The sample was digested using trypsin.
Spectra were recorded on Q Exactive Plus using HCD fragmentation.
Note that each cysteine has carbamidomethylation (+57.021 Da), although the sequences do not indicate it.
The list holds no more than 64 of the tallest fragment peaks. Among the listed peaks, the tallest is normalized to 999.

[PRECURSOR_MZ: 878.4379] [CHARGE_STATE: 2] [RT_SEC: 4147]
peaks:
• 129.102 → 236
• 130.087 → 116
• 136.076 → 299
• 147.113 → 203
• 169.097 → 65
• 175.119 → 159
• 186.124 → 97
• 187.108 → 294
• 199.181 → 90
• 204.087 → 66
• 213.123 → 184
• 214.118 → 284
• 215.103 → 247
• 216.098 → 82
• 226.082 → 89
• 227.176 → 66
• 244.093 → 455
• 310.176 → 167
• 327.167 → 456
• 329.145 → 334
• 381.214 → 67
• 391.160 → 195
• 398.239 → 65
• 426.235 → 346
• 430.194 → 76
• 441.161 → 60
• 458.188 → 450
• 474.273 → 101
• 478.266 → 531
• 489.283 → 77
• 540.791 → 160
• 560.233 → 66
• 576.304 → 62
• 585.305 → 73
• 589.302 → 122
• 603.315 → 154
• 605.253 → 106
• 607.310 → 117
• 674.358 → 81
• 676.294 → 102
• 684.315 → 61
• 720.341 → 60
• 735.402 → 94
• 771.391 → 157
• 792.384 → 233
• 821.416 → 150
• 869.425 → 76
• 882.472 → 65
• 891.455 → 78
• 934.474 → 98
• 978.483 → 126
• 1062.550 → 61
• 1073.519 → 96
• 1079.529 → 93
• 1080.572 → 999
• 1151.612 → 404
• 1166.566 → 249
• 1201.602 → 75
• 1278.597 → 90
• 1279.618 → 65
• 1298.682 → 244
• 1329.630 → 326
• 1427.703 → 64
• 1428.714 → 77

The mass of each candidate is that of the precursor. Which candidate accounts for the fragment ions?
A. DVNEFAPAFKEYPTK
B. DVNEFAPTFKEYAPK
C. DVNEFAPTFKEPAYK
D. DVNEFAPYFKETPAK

C, which is DVNEFAPTFKEPAYK. Matches (b and y ions) = 13 for A, 18 for B, 20 for C and 13 for D.

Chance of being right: 0.99
Peak annotations: 1080.572 = y9, 478.266 = y4, 244.093 = int(NE), 458.188 = b4, 1151.612 = y10, 426.235 = int(KEPA), 329.145 = b3, 136.076 = Y immonium, 187.108 = a2, 214.118 = int(VN), 215.103 = b2, 1298.682 = y11, 129.102 = y1-H2O, 147.113 = y1, 391.160 = int(NEF), 310.176 = y2, 540.791 = y9++, 771.391 = y13++, 603.315 = int(PTFKE), 589.302 = y5-H2O, 607.310 = y5, 130.087 = y1-NH3, 605.253 = b5, 676.294 = b6, 474.273 = int(PTFK), 186.124 = int(VN-CO), 735.402 = y6, 1278.597 = b11, 226.082 = int(NE-H2O), 216.098 = int(NE-CO), 1428.714 = y12 isotope, 430.194 = a4, 869.425 = precursor-H2O++, 381.214 = y3, 882.472 = y7, 169.097 = int(AP), 1427.703 = y12, 576.304 = y10++, 1062.550 = y9-H2O, 441.161 = b4-NH3